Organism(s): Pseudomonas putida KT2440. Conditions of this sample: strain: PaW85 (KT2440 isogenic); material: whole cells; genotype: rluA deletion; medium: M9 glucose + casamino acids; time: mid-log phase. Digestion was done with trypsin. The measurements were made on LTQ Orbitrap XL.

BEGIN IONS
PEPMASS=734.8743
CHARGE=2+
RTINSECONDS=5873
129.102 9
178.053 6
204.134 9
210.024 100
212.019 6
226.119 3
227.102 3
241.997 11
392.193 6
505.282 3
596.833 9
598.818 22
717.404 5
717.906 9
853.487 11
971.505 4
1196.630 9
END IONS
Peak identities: 204.134 y2 +GK, 392.193 y4 +GM, 505.282 y5 +L, 971.505 y9, 1196.630 y11 +PQ, 598.818 y11(2+), 129.102 y1-18
Leading candidate: SGQPQHMVVLGMGK (prob. 90%)
PTMs: none; Monoisotopic mass: 1467.7326 Da; Precursor error: +1.0 ppm; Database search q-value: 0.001; Observed mass: 1467.734 Da